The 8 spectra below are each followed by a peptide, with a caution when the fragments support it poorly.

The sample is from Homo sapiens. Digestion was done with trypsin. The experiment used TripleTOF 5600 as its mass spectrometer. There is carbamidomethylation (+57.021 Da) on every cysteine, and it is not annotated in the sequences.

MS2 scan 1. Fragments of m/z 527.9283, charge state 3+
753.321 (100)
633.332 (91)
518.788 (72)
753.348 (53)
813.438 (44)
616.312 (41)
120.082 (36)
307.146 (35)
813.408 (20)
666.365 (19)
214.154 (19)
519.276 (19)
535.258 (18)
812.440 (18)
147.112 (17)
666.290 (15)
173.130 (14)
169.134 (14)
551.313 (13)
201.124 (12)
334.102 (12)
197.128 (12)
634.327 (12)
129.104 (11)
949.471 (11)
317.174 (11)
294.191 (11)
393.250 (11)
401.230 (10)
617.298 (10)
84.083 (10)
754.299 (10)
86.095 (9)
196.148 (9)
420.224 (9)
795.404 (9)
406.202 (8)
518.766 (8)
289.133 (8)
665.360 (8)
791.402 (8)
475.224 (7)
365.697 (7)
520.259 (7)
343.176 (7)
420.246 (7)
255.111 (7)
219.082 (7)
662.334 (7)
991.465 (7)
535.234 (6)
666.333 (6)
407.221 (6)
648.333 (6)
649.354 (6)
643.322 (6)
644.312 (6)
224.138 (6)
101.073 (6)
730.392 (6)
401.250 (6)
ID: KYNINPVSMDICK (confident, 99%)
Assignments:
753.321 (100) "y6"
633.332 (91) "b5"
518.788 (72) "none"
753.348 (53) "none"
813.438 (44) "none"
616.312 (41) "b5-NH3"
120.082 (36) "none"
307.146 (35) "y2"
813.408 (20) "none"
666.365 (19) "none"
214.154 (19) "none"
519.276 (19) "none"
535.258 (18) "y4"
812.440 (18) "b7-NH3"
147.112 (17) "y1"
666.290 (15) "y5"
173.130 (14) "none"
169.134 (14) "none"
551.313 (13) "none"
201.124 (12) "none"
334.102 (12) "int SMD"
197.128 (12) "none"
634.327 (12) "none"
129.104 (11) "none"
949.471 (11) "none"
317.174 (11) "b5 2+"
294.191 (11) "none"
393.250 (11) "none"
401.230 (10) "none"
617.298 (10) "none"
84.083 (10) "none"
754.299 (10) "none"
86.095 (9) "Imm-L/I"
196.148 (9) "none"
420.224 (9) "y3"
795.404 (9) "none"
406.202 (8) "b3"
518.766 (8) "none"
289.133 (8) "y2-H2O"
665.360 (8) "none"
791.402 (8) "none"
475.224 (7) "y8 2+"
365.697 (7) "b6 2+"
520.259 (7) "none"
343.176 (7) "none"
420.246 (7) "none"
255.111 (7) "none"
219.082 (7) "none"
662.334 (7) "none"
991.465 (7) "none"
535.234 (6) "none"
666.333 (6) "none"
407.221 (6) "none"
648.333 (6) "none"
649.354 (6) "none"
643.322 (6) "none"
644.312 (6) "none"
224.138 (6) "none"
101.073 (6) "none"
730.392 (6) "b6"
401.250 (6) "none"

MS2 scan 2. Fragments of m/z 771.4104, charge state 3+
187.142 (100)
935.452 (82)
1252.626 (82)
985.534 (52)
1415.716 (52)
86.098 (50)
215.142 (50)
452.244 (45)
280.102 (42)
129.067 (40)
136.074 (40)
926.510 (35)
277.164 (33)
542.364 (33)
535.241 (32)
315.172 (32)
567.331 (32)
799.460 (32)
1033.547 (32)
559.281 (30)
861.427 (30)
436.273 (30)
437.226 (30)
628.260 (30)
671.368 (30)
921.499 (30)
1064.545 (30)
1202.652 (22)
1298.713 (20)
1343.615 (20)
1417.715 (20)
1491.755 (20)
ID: TLQSGLALLYGFLPDFDWKK (probable, 90%)
Assignments:
187.142 (100) "a2"
935.452 (82) "y7"
1252.626 (82) "y10"
985.534 (52) "y17 2+"
1415.716 (52) "y11"
86.098 (50) "Imm-L/I"
215.142 (50) "b2"
452.244 (45) "none"
280.102 (42) "none"
129.067 (40) "none"
136.074 (40) "Imm-Y"
926.510 (35) "none"
277.164 (33) "none"
542.364 (33) "none"
535.241 (32) "none"
315.172 (32) "none"
567.331 (32) "none"
799.460 (32) "none"
1033.547 (32) "none"
559.281 (30) "y4-NH3"
861.427 (30) "none"
436.273 (30) "none"
437.226 (30) "none"
628.260 (30) "none"
671.368 (30) "b7"
921.499 (30) "none"
1064.545 (30) "none"
1202.652 (22) "none"
1298.713 (20) "none"
1343.615 (20) "none"
1417.715 (20) "none"
1491.755 (20) "none"

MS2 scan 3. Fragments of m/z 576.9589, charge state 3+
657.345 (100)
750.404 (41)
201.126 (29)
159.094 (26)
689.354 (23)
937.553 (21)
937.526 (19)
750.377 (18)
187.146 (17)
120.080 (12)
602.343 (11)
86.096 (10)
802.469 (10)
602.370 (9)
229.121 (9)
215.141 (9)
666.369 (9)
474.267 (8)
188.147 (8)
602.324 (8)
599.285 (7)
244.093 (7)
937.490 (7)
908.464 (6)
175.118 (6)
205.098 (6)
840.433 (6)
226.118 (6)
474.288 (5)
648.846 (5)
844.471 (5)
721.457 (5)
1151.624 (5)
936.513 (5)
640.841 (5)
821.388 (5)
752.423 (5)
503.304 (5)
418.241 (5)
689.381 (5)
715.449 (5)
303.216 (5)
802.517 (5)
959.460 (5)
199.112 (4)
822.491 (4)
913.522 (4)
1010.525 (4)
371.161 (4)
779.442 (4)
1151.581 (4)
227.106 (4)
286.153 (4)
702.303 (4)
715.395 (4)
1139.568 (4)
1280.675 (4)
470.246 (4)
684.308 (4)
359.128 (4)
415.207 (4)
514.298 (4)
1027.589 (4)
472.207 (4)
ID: NEDITEPQSILAAAEK (likely, 70%); else DIWPTRDEIQAVER at M+1 (unlikely, 10%)
Assignments for the leading candidate:
657.345 (100) "none"
750.404 (41) "none"
201.126 (29) "none"
159.094 (26) "none"
689.354 (23) "none"
937.553 (21) "none"
937.526 (19) "none"
750.377 (18) "none"
187.146 (17) "none"
120.080 (12) "none"
602.343 (11) "y6"
86.096 (10) "Imm-L/I"
802.469 (10) "y8"
602.370 (9) "none"
229.121 (9) "none"
215.141 (9) "none"
666.369 (9) "none"
474.267 (8) "none"
188.147 (8) "none"
602.324 (8) "none"
599.285 (7) "none"
244.093 (7) "b2"
937.490 (7) "none"
908.464 (6) "none"
175.118 (6) "none"
205.098 (6) "none"
840.433 (6) "none"
226.118 (6) "none"
474.288 (5) "none"
648.846 (5) "none"
844.471 (5) "none"
721.457 (5) "none"
1151.624 (5) "none"
936.513 (5) "none"
640.841 (5) "none"
821.388 (5) "none"
752.423 (5) "none"
503.304 (5) "none"
418.241 (5) "none"
689.381 (5) "none"
715.449 (5) "y7"
303.216 (5) "none"
802.517 (5) "none"
959.460 (5) "none"
199.112 (4) "none"
822.491 (4) "none"
913.522 (4) "y9-NH3"
1010.525 (4) "none"
371.161 (4) "none"
779.442 (4) "none"
1151.581 (4) "none"
227.106 (4) "none"
286.153 (4) "none"
702.303 (4) "b6"
715.395 (4) "none"
1139.568 (4) "none"
1280.675 (4) "none"
470.246 (4) "none"
684.308 (4) "none"
359.128 (4) "b3"
415.207 (4) "none"
514.298 (4) "y10 2+"
1027.589 (4) "y10"
472.207 (4) "b4"

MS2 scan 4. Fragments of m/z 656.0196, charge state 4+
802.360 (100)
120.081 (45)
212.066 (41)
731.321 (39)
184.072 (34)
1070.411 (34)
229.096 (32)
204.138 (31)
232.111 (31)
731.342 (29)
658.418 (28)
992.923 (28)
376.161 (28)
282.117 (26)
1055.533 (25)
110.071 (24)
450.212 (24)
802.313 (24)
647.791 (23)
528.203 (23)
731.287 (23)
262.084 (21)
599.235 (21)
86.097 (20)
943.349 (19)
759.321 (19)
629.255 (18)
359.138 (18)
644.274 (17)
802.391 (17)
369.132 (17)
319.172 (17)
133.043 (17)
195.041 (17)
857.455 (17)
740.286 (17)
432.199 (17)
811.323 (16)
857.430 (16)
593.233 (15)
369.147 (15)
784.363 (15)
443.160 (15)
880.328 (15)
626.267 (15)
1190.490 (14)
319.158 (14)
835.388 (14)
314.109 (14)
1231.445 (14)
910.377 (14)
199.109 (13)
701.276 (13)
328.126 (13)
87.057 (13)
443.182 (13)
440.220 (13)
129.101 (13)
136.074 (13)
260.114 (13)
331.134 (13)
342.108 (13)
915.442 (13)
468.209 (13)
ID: NNFTCVACHPTEDCIASGHMDGK (confident, 99%)
Assignments:
802.360 (100) "y8"
120.081 (45) "Imm-F"
212.066 (41) "b2-NH3"
731.321 (39) "y7"
184.072 (34) "none"
1070.411 (34) "none"
229.096 (32) "b2"
204.138 (31) "y2"
232.111 (31) "none"
731.342 (29) "none"
658.418 (28) "none"
992.923 (28) "y18 2+"
376.161 (28) "b3"
282.117 (26) "none"
1055.533 (25) "none"
110.071 (24) "Imm-H"
450.212 (24) "none"
802.313 (24) "none"
647.791 (23) "none"
528.203 (23) "none"
731.287 (23) "none"
262.084 (21) "int TC"
599.235 (21) "none"
86.097 (20) "Imm-L/I"
943.349 (19) "none"
759.321 (19) "y14 2+"
629.255 (18) "y17 3+"
359.138 (18) "b3-NH3"
644.274 (17) "y6"
802.391 (17) "none"
369.132 (17) "none"
319.172 (17) "none"
133.043 (17) "Imm-C(cam)"
195.041 (17) "none"
857.455 (17) "none"
740.286 (17) "none"
432.199 (17) "y4-H2O"
811.323 (16) "none"
857.430 (16) "none"
593.233 (15) "none"
369.147 (15) "none"
784.363 (15) "none"
443.160 (15) "none"
880.328 (15) "none"
626.267 (15) "y6-H2O"
1190.490 (14) "y11"
319.158 (14) "y3"
835.388 (14) "none"
314.109 (14) "none"
1231.445 (14) "none"
910.377 (14) "b15 2+"
199.109 (13) "int PT"
701.276 (13) "none"
328.126 (13) "none"
87.057 (13) "none"
443.182 (13) "int PTED"
440.220 (13) "none"
129.101 (13) "y1-H2O"
136.074 (13) "none"
260.114 (13) "none"
331.134 (13) "none"
342.108 (13) "none"
915.442 (13) "y9"
468.209 (13) "none"

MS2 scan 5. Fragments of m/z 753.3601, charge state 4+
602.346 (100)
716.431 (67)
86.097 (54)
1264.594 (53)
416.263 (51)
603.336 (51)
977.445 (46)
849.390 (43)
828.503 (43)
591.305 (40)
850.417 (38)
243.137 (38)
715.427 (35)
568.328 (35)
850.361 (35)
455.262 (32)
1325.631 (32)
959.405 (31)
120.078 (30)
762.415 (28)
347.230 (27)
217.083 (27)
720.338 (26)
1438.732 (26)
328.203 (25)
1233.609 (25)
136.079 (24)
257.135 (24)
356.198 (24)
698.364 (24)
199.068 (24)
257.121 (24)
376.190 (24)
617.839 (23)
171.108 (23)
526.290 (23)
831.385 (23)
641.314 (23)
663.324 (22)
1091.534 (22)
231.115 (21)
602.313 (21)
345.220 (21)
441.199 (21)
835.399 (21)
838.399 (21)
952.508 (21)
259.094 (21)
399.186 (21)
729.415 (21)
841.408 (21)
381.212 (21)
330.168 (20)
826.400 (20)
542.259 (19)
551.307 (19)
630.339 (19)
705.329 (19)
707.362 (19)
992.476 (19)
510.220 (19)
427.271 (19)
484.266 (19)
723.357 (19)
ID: VVAGQIFLDSEESELESSIQEEEDSLK (probable, 90%)
Assignments:
602.346 (100) "none"
716.431 (67) "none"
86.097 (54) "Imm-L/I"
1264.594 (53) "y11"
416.263 (51) "none"
603.336 (51) "none"
977.445 (46) "y8"
849.390 (43) "y7"
828.503 (43) "b8"
591.305 (40) "y5"
850.417 (38) "none"
243.137 (38) "none"
715.427 (35) "b7"
568.328 (35) "none"
850.361 (35) "none"
455.262 (32) "b5"
1325.631 (32) "none"
959.405 (31) "none"
120.078 (30) "Imm-F"
762.415 (28) "none"
347.230 (27) "y3"
217.083 (27) "none"
720.338 (26) "y6"
1438.732 (26) "none"
328.203 (25) "none"
1233.609 (25) "none"
136.079 (24) "none"
257.135 (24) "none"
356.198 (24) "none"
698.364 (24) "none"
199.068 (24) "none"
257.121 (24) "none"
376.190 (24) "int FLD"
617.839 (23) "none"
171.108 (23) "none"
526.290 (23) "none"
831.385 (23) "y7-H2O"
641.314 (23) "none"
663.324 (22) "none"
1091.534 (22) "none"
231.115 (21) "none"
602.313 (21) "none"
345.220 (21) "none"
441.199 (21) "none"
835.399 (21) "none"
838.399 (21) "none"
952.508 (21) "none"
259.094 (21) "none"
399.186 (21) "none"
729.415 (21) "none"
841.408 (21) "none"
381.212 (21) "none"
330.168 (20) "int SEL"
826.400 (20) "none"
542.259 (19) "none"
551.307 (19) "none"
630.339 (19) "none"
705.329 (19) "none"
707.362 (19) "none"
992.476 (19) "none"
510.220 (19) "none"
427.271 (19) "a5"
484.266 (19) "none"
723.357 (19) "none"

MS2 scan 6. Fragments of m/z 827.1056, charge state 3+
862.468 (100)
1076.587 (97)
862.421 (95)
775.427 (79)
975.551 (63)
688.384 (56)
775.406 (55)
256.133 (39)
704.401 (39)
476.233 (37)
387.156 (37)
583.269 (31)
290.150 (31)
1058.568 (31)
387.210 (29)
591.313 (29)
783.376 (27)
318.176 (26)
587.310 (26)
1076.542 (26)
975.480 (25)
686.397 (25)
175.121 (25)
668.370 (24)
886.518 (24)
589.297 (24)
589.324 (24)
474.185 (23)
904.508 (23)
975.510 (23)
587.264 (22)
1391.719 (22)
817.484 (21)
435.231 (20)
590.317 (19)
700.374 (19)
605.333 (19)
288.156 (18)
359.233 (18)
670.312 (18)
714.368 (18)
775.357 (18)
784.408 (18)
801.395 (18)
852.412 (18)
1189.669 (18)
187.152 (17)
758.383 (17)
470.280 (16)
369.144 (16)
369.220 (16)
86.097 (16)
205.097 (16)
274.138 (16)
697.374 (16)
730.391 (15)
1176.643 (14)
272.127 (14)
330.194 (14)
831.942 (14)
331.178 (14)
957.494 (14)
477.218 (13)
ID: VSSLFGILSPSSDLTLSSVLWDR (confident, 99%)
Assignments:
862.468 (100) "none"
1076.587 (97) "y9"
862.421 (95) "none"
775.427 (79) "none"
975.551 (63) "none"
688.384 (56) "y5"
775.406 (55) "y6"
256.133 (39) "b3-H2O"
704.401 (39) "b7"
476.233 (37) "y3"
387.156 (37) "none"
583.269 (31) "none"
290.150 (31) "y2"
1058.568 (31) "y9-H2O"
387.210 (29) "none"
591.313 (29) "b6"
783.376 (27) "none"
318.176 (26) "none"
587.310 (26) "none"
1076.542 (26) "none"
975.480 (25) "none"
686.397 (25) "b7-H2O"
175.121 (25) "y1"
668.370 (24) "none"
886.518 (24) "b9-H2O"
589.297 (24) "none"
589.324 (24) "none"
474.185 (23) "none"
904.508 (23) "b9"
975.510 (23) "y8"
587.264 (22) "none"
1391.719 (22) "y12"
817.484 (21) "b8"
435.231 (20) "none"
590.317 (19) "none"
700.374 (19) "none"
605.333 (19) "none"
288.156 (18) "int SSL"
359.233 (18) "none"
670.312 (18) "none"
714.368 (18) "none"
775.357 (18) "none"
784.408 (18) "none"
801.395 (18) "none"
852.412 (18) "none"
1189.669 (18) "y10"
187.152 (17) "none"
758.383 (17) "y6-NH3"
470.280 (16) "none"
369.144 (16) "none"
369.220 (16) "b4-H2O"
86.097 (16) "Imm-L/I"
205.097 (16) "none"
274.138 (16) "b3"
697.374 (16) "none"
730.391 (15) "none"
1176.643 (14) "none"
272.127 (14) "int SPS"
330.194 (14) "none"
831.942 (14) "none"
331.178 (14) "none"
957.494 (14) "none"
477.218 (13) "none"

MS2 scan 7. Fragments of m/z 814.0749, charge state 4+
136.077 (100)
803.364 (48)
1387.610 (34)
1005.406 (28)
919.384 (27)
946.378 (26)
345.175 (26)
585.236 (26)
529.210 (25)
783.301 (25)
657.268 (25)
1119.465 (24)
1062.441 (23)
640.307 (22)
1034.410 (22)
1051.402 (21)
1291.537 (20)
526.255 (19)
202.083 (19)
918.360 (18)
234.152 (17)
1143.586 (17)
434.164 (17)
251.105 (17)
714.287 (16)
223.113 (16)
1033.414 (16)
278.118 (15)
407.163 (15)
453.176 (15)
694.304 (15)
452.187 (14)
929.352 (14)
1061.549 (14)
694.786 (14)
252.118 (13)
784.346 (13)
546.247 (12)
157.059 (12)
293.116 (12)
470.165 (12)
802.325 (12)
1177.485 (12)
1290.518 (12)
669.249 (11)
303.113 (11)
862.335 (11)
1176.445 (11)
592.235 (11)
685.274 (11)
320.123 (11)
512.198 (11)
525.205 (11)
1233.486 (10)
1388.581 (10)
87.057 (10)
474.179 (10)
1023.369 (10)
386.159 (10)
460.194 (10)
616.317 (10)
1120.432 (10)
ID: GYNHGQGSYSYSNSYNSPGGGGGSDYNYESK (probable, 90%)
Assignments:
136.077 (100) "Imm-Y"
803.364 (48) "y6"
1387.610 (34) "none"
1005.406 (28) "y8"
919.384 (27) "none"
946.378 (26) "b9-H2O"
345.175 (26) "y3-H2O"
585.236 (26) "none"
529.210 (25) "b5"
783.301 (25) "b8-H2O"
657.268 (25) "b6"
1119.465 (24) "y10"
1062.441 (23) "y9"
640.307 (22) "none"
1034.410 (22) "b10-NH3"
1051.402 (21) "b10"
1291.537 (20) "none"
526.255 (19) "y4"
202.083 (19) "none"
918.360 (18) "y7"
234.152 (17) "none"
1143.586 (17) "none"
434.164 (17) "none"
251.105 (17) "none"
714.287 (16) "b7"
223.113 (16) "none"
1033.414 (16) "b10-H2O"
278.118 (15) "none"
407.163 (15) "none"
453.176 (15) "none"
694.304 (15) "y14 2+"
452.187 (14) "none"
929.352 (14) "none"
1061.549 (14) "none"
694.786 (14) "none"
252.118 (13) "none"
784.346 (13) "none"
546.247 (12) "none"
157.059 (12) "none"
293.116 (12) "none"
470.165 (12) "none"
802.325 (12) "none"
1177.485 (12) "none"
1290.518 (12) "y13"
669.249 (11) "none"
303.113 (11) "none"
862.335 (11) "none"
1176.445 (11) "none"
592.235 (11) "none"
685.274 (11) "y14-H2O 2+"
320.123 (11) "none"
512.198 (11) "b5-NH3"
525.205 (11) "none"
1233.486 (10) "y12"
1388.581 (10) "none"
87.057 (10) "none"
474.179 (10) "b9-NH3 2+"
1023.369 (10) "none"
386.159 (10) "none"
460.194 (10) "none"
616.317 (10) "none"
1120.432 (10) "none"

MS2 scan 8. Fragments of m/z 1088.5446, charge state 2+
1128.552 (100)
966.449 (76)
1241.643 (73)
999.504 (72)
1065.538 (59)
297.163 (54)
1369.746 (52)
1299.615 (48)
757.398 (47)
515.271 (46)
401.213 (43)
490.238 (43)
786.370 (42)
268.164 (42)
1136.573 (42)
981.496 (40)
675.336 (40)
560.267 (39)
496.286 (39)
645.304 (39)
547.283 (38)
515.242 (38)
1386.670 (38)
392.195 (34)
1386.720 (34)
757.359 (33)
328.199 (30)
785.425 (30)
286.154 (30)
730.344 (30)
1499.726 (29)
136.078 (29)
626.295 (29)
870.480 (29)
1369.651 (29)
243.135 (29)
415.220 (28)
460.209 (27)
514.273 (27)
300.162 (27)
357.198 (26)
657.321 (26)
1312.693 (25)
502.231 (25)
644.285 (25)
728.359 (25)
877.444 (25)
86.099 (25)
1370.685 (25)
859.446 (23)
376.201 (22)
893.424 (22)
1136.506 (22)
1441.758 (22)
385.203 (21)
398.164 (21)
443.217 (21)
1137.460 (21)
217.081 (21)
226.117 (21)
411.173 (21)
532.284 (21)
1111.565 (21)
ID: VSVLDYLSYAVYQQGDLDK (probable, 90%)
Assignments:
1128.552 (100) "none"
966.449 (76) "y8"
1241.643 (73) "none"
999.504 (72) "none"
1065.538 (59) "y9"
297.163 (54) "none"
1369.746 (52) "none"
1299.615 (48) "y11"
757.398 (47) "none"
515.271 (46) "none"
401.213 (43) "none"
490.238 (43) "none"
786.370 (42) "y7-NH3"
268.164 (42) "b3-H2O"
1136.573 (42) "y10"
981.496 (40) "none"
675.336 (40) "y6"
560.267 (39) "y10-NH3 2+"
496.286 (39) "b5-H2O"
645.304 (39) "none"
547.283 (38) "none"
515.242 (38) "none"
1386.670 (38) "y12"
392.195 (34) "none"
1386.720 (34) "none"
757.359 (33) "none"
328.199 (30) "none"
785.425 (30) "none"
286.154 (30) "none"
730.344 (30) "none"
1499.726 (29) "y13"
136.078 (29) "Imm-Y"
626.295 (29) "none"
870.480 (29) "none"
1369.651 (29) "y12-NH3"
243.135 (29) "none"
415.220 (28) "int SVLD"
460.209 (27) "none"
514.273 (27) "none"
300.162 (27) "none"
357.198 (26) "none"
657.321 (26) "y6-H2O"
1312.693 (25) "none"
502.231 (25) "none"
644.285 (25) "none"
728.359 (25) "none"
877.444 (25) "none"
86.099 (25) "Imm-L/I"
1370.685 (25) "none"
859.446 (23) "b8-H2O"
376.201 (22) "none"
893.424 (22) "none"
1136.506 (22) "none"
1441.758 (22) "none"
385.203 (21) "none"
398.164 (21) "none"
443.217 (21) "none"
1137.460 (21) "none"
217.081 (21) "none"
226.117 (21) "none"
411.173 (21) "none"
532.284 (21) "none"
1111.565 (21) "b10"